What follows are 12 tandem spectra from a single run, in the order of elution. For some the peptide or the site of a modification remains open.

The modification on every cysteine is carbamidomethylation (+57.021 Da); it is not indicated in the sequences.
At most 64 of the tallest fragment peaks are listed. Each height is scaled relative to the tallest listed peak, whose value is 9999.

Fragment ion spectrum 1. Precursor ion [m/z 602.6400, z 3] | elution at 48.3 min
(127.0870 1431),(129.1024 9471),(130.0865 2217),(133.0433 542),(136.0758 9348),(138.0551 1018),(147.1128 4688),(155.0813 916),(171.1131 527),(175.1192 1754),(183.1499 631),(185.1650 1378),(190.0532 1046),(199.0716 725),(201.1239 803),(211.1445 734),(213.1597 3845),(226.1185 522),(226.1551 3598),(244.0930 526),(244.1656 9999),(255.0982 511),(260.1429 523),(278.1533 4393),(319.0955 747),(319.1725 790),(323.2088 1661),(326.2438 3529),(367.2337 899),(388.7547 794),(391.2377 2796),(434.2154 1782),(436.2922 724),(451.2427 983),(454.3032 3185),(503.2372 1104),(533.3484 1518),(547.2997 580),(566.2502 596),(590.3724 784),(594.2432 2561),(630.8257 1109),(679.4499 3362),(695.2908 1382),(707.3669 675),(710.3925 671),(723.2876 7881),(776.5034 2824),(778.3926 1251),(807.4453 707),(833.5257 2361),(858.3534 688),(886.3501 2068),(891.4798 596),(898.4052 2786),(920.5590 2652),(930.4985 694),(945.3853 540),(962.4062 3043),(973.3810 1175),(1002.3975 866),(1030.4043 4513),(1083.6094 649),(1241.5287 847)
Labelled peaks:
int GP-28: 127.0870
y1-18: 129.1024
y1-17: 130.0865
immonium C(cam): 133.0433
immonium Y: 136.0758
y1: 147.1128
int GP: 155.0813
int PL-28: 183.1499
int PL: 211.1445
y2-18: 226.1551
y2: 244.1656
int PPK: 323.2088
y7^2: 388.7547
b3: 434.2154
y4-18: 436.2922
y4: 454.3032
int PPKPL: 533.3484
a4: 566.2502
b4: 594.2432
y6: 679.4499
a5: 695.2908
b5: 723.2876
y7: 776.5034
y8: 833.5257
a6: 858.3534
b6: 886.3501
y9: 920.5590
a7: 945.3853
b7: 973.3810
b8: 1030.4043
y10: 1083.6094
Best candidate: RYNCEYSGPPKPLPK
Assignment confidence: very high, 99%

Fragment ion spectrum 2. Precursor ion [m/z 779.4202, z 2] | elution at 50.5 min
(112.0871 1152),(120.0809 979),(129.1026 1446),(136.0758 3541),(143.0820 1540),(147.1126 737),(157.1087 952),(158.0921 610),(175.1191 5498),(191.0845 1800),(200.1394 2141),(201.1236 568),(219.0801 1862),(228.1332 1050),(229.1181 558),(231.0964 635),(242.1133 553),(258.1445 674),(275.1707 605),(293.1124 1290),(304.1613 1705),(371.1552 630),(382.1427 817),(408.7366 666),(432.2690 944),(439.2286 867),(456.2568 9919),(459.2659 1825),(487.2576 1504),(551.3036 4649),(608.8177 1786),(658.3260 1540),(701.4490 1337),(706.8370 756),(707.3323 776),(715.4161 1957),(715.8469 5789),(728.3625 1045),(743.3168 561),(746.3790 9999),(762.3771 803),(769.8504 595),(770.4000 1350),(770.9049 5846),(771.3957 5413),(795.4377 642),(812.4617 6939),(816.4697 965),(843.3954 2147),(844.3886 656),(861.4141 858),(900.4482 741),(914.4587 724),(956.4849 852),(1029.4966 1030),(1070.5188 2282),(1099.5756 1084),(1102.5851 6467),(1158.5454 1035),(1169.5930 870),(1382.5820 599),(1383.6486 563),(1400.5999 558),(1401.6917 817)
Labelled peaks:
immonium R-17: 112.0871
y1-18: 157.1087
y1-17: 158.0921
y1: 175.1191
int IN-28: 200.1394
int LD-28: 201.1236
int IN: 228.1332
int LD: 229.1181
int TE: 231.0964
b4-17: 439.2286
b4: 456.2568
y4: 459.2659
y7-18: 728.3625
y7: 746.3790
parent-17^2: 770.9049
b7-17: 795.4377
b7: 812.4617
y8-18: 843.3954
y8: 861.4141
y9-18: 956.4849
b10: 1099.5756
y10: 1102.5851
Best candidate: RALDKLDGTEINGR
Assignment confidence: high, 90%

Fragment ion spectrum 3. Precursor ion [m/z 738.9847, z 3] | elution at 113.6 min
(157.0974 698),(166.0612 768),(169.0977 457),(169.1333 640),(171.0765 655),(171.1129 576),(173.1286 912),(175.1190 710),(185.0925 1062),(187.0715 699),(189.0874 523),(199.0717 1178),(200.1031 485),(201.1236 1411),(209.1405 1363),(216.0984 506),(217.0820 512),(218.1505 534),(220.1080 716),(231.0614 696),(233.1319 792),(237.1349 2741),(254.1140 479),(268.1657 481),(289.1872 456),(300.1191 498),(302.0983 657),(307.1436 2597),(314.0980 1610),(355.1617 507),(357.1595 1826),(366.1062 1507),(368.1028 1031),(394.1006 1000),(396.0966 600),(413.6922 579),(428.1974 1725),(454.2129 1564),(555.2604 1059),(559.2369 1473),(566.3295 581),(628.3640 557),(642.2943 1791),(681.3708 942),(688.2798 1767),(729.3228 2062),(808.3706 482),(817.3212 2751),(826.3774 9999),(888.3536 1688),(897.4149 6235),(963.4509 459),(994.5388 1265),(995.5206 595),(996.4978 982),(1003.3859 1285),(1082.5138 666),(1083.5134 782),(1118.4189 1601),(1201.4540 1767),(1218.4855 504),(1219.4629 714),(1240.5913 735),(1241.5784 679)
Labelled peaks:
int PS-28: 157.0974
int AP: 169.0977
int ST-18: 171.0765
int VA: 171.1129
int TV-28: 173.1286
int PS: 185.0925
int AD: 187.0715
int ST: 189.0874
int DT-18: 199.0717
int TV: 201.1236
int DT: 217.0820
int DD: 231.0614
int PVA: 268.1657
int ADD: 302.0983
y2: 307.1436
b3: 357.1595
y7^2: 413.6922
b4: 428.1974
y3: 454.2129
y4: 555.2604
b5: 559.2369
y5: 642.2943
b6: 688.2798
y6: 729.3228
y7-18: 808.3706
b7: 817.3212
y7: 826.3774
b8: 888.3536
y8: 897.4149
b9: 1003.3859
b10: 1118.4189
b11-18: 1201.4540
b11: 1219.4629
Best candidate: CPVAMEEADDTVAPSSTFCK
Assignment confidence: very high, 98%

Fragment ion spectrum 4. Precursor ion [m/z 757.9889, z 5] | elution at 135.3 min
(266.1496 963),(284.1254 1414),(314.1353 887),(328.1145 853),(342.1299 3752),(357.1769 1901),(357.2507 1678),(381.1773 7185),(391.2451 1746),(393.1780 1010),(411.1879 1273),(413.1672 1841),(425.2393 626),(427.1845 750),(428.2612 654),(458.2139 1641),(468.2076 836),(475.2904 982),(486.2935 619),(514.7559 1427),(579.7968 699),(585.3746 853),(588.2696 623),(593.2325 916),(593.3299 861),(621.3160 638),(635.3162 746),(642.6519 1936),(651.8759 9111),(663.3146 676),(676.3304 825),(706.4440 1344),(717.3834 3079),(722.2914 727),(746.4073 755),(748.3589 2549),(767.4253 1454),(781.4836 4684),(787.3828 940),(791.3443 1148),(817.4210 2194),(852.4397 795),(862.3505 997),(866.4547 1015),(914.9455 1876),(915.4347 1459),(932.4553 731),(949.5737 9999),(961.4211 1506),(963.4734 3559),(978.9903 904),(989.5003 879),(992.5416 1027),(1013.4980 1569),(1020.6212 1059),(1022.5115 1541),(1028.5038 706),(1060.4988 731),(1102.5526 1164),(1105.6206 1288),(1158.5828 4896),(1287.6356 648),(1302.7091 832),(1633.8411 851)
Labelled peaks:
int PPA: 266.1496
int PAD: 284.1254
int PES: 314.1353
int DPD: 328.1145
int PDE: 342.1299
y3: 357.2507
int PPAD: 381.1773
y7^2: 391.2451
int PPES: 411.1879
int PDEA: 413.1672
int PVVE: 425.2393
b10^2: 458.2139
y9^2: 475.2904
y4: 486.2935
b11^2: 514.7559
b6: 588.2696
int PAPVVE: 593.3299
y7: 781.4836
b16^2: 817.4210
y9: 949.5737
b19^2: 978.9903
b20-18^2: 1013.4980
b20^2: 1022.5115
b11: 1028.5038
b16: 1633.8411
Best candidate: NAHGHAQAGALLQVHQPPESPPADPDEAPAPVVEPLK with an M+1 precursor
Assignment confidence: high, 90%

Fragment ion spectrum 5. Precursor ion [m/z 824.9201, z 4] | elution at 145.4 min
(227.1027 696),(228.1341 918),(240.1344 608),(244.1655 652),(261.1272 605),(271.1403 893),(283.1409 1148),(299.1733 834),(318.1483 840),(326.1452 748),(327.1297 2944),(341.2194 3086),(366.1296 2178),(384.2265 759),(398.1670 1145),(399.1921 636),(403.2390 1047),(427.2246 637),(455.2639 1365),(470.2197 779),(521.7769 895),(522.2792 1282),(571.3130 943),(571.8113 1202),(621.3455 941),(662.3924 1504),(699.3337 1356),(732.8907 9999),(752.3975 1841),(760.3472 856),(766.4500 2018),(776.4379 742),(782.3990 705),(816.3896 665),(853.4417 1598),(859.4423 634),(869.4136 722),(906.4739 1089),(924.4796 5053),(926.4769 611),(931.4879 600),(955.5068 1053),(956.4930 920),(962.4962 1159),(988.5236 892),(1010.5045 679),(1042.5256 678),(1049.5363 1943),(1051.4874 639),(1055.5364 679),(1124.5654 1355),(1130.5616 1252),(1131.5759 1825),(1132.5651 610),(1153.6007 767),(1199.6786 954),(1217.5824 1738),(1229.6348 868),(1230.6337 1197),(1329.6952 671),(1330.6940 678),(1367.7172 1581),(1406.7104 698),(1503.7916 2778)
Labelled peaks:
b5^2: 228.1341
b3: 240.1344
int APN: 283.1409
int PND: 327.1297
int PASK: 384.2265
int APND: 398.1670
b9^2: 427.2246
b5: 455.2639
y6: 662.3924
y14^2: 752.3975
y7: 776.4379
b8: 782.3990
b9: 853.4417
b10-18: 906.4739
b10: 924.4796
y9: 962.4962
y19^2: 988.5236
y10: 1049.5363
b23^2: 1124.5654
y13: 1406.7104
y14: 1503.7916
Best candidate: APASKPETAAPNDAN[+0.9840]GTAKPPFLSGENPFATVK
Assignment confidence: moderate, 80%
Lower-ranked matches: APASKPETAAPN[+0.9840]DANGTAKPPFLSGENPFATVK (very low, 5%)

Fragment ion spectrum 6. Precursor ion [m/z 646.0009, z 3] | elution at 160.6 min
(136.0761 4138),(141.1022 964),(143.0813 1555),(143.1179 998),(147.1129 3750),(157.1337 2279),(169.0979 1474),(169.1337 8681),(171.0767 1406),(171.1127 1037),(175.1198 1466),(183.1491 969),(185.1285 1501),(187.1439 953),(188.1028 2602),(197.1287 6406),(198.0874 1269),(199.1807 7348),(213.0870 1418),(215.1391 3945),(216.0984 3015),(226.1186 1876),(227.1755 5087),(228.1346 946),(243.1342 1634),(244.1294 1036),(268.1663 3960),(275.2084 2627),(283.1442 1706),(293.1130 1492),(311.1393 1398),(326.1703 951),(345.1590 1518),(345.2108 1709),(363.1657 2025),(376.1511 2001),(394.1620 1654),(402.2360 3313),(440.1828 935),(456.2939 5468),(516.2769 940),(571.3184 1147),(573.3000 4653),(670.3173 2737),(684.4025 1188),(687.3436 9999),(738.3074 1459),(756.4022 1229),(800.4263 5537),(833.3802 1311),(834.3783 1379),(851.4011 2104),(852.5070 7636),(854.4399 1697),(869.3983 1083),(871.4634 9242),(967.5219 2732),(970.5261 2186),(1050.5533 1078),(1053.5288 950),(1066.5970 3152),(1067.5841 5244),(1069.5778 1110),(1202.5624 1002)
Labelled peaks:
immonium Y: 136.0761
int VA-28: 143.1179
y1: 147.1129
int AI-28: 157.1337
int PV-28: 169.1337
int VA: 171.1127
int AI: 185.1285
int TL-28: 187.1439
a2: 188.1028
int PV: 197.1287
b2-18: 198.0874
int TL: 215.1391
b2: 216.0984
int IN: 228.1346
int PVA: 268.1663
int FY-28: 283.1442
int YE: 293.1130
int FY: 311.1393
b3-18: 345.1590
y3: 345.2108
b3: 363.1657
int YET-18: 376.1511
int YET: 394.1620
y4: 402.2360
int FYE: 440.1828
y5: 516.2769
y6: 573.3000
y7-17: 670.3173
y7: 687.3436
b6-18: 738.3074
y8: 800.4263
b7-18: 851.4011
y9-17: 854.4399
b7: 869.3983
y9: 871.4634
y10: 970.5261
y11-17: 1050.5533
y11: 1067.5841
Best candidate: NTFYETLPVAINGNGPTK
Assignment confidence: very high, 99%

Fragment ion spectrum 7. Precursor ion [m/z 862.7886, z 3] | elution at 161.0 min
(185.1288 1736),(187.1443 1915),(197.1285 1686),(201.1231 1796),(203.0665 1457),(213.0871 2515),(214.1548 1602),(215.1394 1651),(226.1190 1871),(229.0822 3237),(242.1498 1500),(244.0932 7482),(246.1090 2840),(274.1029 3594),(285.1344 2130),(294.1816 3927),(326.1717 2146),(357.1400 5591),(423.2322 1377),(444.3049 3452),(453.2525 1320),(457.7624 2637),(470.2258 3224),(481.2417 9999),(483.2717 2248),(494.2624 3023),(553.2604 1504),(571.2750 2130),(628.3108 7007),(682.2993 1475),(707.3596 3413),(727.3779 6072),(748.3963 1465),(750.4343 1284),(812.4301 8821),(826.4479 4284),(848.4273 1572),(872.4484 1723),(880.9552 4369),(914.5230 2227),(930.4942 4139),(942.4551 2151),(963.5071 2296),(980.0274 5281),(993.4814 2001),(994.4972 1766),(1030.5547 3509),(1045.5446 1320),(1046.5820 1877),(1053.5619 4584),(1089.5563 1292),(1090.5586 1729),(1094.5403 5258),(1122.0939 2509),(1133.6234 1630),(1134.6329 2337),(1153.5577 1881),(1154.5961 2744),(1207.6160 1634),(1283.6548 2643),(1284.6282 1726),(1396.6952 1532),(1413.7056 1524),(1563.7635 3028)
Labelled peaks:
int SI: 201.1231
b2-18: 213.0871
int QL-28: 214.1548
int QL: 242.1498
int DQ: 244.0932
int HF: 285.1344
b3-18: 326.1717
y3: 444.3049
y7^2: 457.7624
b4: 481.2417
int HFVV: 483.2717
b5: 628.3108
y12^2: 707.3596
b6: 727.3779
y19^3: 748.3963
y14^2: 812.4301
b7: 826.4479
y15-17^2: 872.4484
y15^2: 880.9552
y7: 914.5230
y16^2: 930.4942
b8: 963.5071
y17^2: 980.0274
y18^2: 1053.5619
y19^2: 1122.0939
y12-17: 1396.6952
y12: 1413.7056
Best candidate: [+42.0106]-TSIHFVVHPLPGTEDQLNDRLR
Assignment confidence: high, 90%

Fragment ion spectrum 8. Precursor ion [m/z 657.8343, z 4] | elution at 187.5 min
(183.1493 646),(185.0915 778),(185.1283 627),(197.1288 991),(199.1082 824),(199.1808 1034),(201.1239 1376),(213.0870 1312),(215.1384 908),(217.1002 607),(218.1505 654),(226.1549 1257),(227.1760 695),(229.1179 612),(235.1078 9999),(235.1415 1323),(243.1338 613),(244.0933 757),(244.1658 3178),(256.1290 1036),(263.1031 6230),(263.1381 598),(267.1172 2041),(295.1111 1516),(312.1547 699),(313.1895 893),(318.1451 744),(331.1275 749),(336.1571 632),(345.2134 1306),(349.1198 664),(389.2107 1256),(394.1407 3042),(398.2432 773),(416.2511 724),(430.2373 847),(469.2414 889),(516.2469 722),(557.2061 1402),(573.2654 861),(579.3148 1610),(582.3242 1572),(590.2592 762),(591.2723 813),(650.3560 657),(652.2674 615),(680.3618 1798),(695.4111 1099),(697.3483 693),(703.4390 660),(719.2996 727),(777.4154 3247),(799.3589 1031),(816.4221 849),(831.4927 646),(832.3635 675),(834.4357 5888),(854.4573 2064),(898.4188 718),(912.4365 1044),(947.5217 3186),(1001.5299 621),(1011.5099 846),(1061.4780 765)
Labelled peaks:
int DP-28: 185.0915
int PT: 199.1082
int LL-28: 199.1808
int DP: 213.0870
y2-18: 226.1549
int LL: 227.1760
a2: 235.1078
int QD: 244.0933
y2: 244.1658
int GPT: 256.1290
b2: 263.1031
int YV: 263.1381
int MY-28: 267.1172
int MY: 295.1111
int TYA-18: 318.1451
int SQD: 331.1275
int TYA: 336.1571
y3: 345.2134
y7^2: 389.2107
b3: 394.1407
y4-18: 398.2432
y4: 416.2511
int QDPK: 469.2414
b4: 557.2061
y5: 579.3148
int PKDQL: 582.3242
y6: 680.3618
int PKDQLL: 695.4111
b12-17^2: 719.2996
y7: 777.4154
y8-18: 816.4221
y8: 834.4357
y9: 947.5217
Best candidate: DFMYVSQDPKDQLLLGPTYATPK with an M+1 precursor
Assignment confidence: high, 90%

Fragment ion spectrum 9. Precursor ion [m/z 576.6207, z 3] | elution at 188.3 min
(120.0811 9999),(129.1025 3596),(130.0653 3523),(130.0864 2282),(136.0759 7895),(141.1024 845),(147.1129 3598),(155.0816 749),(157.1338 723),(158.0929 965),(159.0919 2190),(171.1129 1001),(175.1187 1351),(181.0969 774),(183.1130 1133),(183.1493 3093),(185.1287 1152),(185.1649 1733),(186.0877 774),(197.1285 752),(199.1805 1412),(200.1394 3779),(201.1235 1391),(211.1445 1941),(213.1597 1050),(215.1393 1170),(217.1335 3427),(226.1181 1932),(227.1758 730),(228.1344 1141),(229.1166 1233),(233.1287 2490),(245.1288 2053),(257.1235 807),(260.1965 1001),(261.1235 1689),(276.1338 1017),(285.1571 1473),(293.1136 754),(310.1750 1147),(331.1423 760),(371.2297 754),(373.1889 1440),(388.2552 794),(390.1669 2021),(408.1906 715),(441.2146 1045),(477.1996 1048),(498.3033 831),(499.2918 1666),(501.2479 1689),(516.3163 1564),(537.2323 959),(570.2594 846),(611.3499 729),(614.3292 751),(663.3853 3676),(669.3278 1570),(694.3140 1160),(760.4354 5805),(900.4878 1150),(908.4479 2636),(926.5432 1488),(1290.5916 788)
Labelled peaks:
immonium F: 120.0811
y1-18: 129.1025
y1-17: 130.0864
immonium Y: 136.0759
y1: 147.1129
immonium W: 159.0919
a2: 217.1335
int PY-28: 233.1287
b2: 245.1288
int QQ: 257.1235
y2: 260.1965
int PY: 261.1235
int FQ: 276.1338
int YE: 293.1136
int SWG: 331.1423
y3-17: 371.2297
int PFQ: 373.1889
y3: 388.2552
int PYE: 390.1669
b3: 408.1906
int PYES: 477.1996
y4-18: 498.3033
y4-17: 499.2918
int PFQQ: 501.2479
y4: 516.3163
b4: 537.2323
int PFQQL: 614.3292
y5: 663.3853
y6: 760.4354
y8-18: 900.4878
Best candidate: FPYESWGTPFQQLK
Assignment confidence: very high, 99%

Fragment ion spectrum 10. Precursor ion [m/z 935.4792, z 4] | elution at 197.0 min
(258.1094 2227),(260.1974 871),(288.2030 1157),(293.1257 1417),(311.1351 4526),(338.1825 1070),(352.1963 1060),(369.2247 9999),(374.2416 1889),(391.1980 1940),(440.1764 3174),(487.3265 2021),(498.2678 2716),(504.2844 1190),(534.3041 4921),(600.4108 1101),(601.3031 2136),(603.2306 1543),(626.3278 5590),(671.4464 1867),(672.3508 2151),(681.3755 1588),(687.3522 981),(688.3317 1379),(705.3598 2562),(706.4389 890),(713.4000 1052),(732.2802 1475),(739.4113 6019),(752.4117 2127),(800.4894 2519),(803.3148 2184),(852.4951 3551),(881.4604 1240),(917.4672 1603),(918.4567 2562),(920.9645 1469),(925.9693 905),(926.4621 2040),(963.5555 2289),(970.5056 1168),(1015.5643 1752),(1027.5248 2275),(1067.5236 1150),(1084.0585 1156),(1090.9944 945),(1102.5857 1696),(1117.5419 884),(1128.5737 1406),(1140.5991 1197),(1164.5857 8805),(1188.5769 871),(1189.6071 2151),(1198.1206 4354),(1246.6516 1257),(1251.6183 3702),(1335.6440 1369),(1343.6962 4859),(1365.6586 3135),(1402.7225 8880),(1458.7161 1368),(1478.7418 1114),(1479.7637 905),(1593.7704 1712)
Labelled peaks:
y3-17: 352.1963
y3: 369.2247
y4: 498.2678
y5: 626.3278
y12^2: 672.3508
b6: 713.4000
y6: 739.4113
y7: 852.4951
b16^2: 920.9645
b17^2: 970.5056
y8: 1015.5643
b18^2: 1027.5248
b19^2: 1084.0585
y9: 1102.5857
b20^2: 1140.5991
y10: 1189.6071
b21^2: 1198.1206
y11: 1246.6516
y12: 1343.6962
y13: 1458.7161
Best candidate: KREDAITQQNTIQNEAVNLLDPGSSYLLQEPPR with an M+1 precursor
Assignment confidence: high, 90%

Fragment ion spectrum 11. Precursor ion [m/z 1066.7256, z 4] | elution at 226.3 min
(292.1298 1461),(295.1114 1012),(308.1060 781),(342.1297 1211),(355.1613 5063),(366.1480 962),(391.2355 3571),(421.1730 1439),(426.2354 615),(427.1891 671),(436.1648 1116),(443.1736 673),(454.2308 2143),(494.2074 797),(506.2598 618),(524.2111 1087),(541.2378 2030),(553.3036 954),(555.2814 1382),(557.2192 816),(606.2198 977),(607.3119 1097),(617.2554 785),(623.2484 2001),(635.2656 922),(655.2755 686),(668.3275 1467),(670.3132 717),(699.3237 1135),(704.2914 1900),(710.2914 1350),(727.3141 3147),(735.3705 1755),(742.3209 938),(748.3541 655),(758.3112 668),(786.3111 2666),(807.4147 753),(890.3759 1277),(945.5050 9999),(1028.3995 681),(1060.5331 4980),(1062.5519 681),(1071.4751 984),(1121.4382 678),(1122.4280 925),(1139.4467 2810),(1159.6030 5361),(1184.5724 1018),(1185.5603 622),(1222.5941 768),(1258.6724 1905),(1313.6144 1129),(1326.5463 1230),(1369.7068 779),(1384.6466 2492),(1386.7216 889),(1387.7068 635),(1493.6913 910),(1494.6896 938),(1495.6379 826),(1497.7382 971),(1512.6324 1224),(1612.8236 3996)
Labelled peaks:
int YQ: 292.1298
int FC: 308.1060
int PED: 342.1297
int QPE: 355.1613
b3: 366.1480
y3: 391.2355
int YQE: 421.1730
int CFQ: 436.1648
int PEQV: 454.2308
b4: 494.2074
y4: 506.2598
int PNSQN: 541.2378
int PIQTD: 555.2814
int PEDTN: 557.2192
b5-17: 606.2198
y5: 607.3119
b5: 623.2484
int PEQVVD: 668.3275
int PEDTNF: 704.2914
int PNSQNW: 727.3141
y6: 735.3705
b6: 786.3111
y8: 945.5050
y9: 1060.5331
y10: 1159.6030
y11: 1258.6724
b11: 1326.5463
y12-17: 1369.7068
y12: 1386.7216
b12: 1512.6324
y14: 1612.8236
Best candidate: MAYQEYPNSQNWPEDTNFCFQPEQVVDPIQTDPFK with an M+1 precursor
Assignment confidence: moderate, 80%
Lower-ranked matches: MAYQEYPNSQNWPEDTN[+0.9840]FCFQPEQVVDPIQTDPFK (very low, 5%); other (very low, 15%)

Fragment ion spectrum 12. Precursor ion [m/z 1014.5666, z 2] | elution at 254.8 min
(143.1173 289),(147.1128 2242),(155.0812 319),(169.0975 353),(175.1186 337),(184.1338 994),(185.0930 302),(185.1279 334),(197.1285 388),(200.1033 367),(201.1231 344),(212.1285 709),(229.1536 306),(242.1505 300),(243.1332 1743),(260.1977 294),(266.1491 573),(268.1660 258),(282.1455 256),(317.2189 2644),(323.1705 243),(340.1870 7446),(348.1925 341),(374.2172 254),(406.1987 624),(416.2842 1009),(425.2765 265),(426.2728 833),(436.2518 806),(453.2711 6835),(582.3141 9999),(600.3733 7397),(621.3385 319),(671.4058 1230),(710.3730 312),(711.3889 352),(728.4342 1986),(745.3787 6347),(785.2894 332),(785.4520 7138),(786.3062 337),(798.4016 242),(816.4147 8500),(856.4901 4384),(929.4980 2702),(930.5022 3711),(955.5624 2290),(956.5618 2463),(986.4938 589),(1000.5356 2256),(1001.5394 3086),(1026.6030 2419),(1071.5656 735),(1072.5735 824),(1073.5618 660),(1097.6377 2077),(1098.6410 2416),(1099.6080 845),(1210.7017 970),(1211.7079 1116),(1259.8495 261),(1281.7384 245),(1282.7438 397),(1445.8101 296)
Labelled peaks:
y1: 147.1128
int AAV: 242.1505
y2: 260.1977
y3: 317.2189
int YAL: 348.1925
int IEY: 406.1987
y4: 416.2842
y6: 600.3733
y7: 671.4058
y8: 728.4342
y9: 785.4520
y10: 856.4901
y11: 955.5624
y11 isotope: 956.5618
y12: 1026.6030
y13: 1097.6377
y13 isotope: 1098.6410
y14: 1210.7017
y14 isotope: 1211.7079
y15: 1281.7384
Best candidate: LVQ[+0.9840]IEYALAAVAGGAPSVGIK
Assignment confidence: low, 60%
Lower-ranked matches: LVQIEYALAAVAGGAPSVGIK with an M+1 precursor (very low, 25%)

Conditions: The sample under study is from Homo sapiens. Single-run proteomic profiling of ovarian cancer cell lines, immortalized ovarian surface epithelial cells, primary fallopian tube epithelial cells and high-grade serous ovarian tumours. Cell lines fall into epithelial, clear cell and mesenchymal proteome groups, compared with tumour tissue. The sample: material: cell line; strain: OVCAR5. The digestion used trypsin. Fragmentation used: HCD.